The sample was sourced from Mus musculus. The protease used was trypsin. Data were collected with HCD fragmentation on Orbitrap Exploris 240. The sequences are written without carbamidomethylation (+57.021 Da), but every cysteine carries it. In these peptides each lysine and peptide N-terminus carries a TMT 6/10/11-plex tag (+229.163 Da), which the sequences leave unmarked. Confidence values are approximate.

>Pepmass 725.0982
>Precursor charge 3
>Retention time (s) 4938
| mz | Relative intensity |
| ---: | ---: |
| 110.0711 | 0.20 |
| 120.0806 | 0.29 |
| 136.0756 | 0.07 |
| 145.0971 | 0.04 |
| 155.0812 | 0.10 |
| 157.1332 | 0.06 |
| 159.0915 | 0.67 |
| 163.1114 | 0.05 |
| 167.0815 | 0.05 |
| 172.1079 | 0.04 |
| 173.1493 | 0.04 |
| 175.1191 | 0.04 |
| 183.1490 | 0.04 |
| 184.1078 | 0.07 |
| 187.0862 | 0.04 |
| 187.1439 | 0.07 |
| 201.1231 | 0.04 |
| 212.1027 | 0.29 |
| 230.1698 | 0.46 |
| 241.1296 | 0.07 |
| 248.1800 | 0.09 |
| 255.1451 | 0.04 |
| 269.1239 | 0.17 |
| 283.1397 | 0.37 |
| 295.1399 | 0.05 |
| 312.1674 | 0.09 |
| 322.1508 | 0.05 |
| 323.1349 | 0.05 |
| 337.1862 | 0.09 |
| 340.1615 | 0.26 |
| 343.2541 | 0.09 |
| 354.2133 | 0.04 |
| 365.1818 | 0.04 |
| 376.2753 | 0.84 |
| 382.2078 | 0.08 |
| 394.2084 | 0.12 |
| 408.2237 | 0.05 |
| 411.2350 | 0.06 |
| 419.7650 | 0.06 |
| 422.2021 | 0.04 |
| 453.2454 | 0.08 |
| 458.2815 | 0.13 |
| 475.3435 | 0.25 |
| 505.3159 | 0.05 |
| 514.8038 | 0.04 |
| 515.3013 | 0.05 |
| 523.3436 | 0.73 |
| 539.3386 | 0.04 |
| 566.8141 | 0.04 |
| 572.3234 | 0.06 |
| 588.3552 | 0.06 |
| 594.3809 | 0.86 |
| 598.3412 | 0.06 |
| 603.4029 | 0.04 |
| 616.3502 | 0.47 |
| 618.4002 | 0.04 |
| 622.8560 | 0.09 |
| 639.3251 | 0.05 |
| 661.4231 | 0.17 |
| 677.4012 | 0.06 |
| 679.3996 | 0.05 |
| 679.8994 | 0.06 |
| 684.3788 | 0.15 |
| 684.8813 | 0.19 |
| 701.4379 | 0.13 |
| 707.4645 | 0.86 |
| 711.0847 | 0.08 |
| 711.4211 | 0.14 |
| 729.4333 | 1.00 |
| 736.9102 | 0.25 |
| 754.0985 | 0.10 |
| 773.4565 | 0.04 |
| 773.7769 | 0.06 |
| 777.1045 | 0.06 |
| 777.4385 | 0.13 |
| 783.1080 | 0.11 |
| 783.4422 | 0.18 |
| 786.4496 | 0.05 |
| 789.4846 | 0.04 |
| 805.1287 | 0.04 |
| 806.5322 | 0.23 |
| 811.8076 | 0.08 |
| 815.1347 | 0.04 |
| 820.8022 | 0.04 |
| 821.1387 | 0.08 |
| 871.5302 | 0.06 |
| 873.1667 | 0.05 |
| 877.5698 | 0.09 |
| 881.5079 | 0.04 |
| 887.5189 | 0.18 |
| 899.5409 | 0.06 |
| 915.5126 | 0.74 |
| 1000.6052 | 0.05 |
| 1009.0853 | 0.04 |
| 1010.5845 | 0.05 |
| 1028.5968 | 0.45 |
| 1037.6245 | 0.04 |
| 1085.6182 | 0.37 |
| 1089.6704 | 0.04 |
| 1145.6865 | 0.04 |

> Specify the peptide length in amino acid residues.
It has 16 residues.

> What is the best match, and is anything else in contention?
1) LDGTIWLGPNAVLAFK (confidence 99%)

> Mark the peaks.
729.4333 b5; 594.3809 y3; 707.4645 y4; 376.2753 y1; 915.5126 b6; 523.3436 y2; 159.0915 imm W; 616.3502 b4; 230.1698 tag ion; 1028.5968 b7; 1085.6182 b8; 283.1397 internal PNA; 212.1027 internal PN; 120.0806 imm F; 340.1615 internal GPNA; 806.5322 y5; 887.5189 a6; 269.1239 internal GPN; 711.4211 b5-H2O; 458.2815 b2; 701.4379 a5; 155.0812 internal GP; 877.5698 y6; 343.2541 b1; 382.2078 internal LGPN; 184.1078 internal PN-CO; 588.3552 a4; 598.3412 b4-H2O; 515.3013 b3; 1000.6052 a7; 1010.5845 b7-H2O; 1145.6865 y9

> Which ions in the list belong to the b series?
b1, b2, b3, b4, b5, b6, b7 and b8.

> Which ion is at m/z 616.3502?
m/z 616.3502 is b4: the first 4 residues (LDGT), charge 1+.

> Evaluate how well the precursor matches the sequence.
The theoretical m/z is 725.0977, which gives an error of +0.7 ppm.

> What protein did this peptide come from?
L-2-hydroxyglutarate dehydrogenase, mitochondrial (L2hgdh, Q91YP0), residues 320 to 335.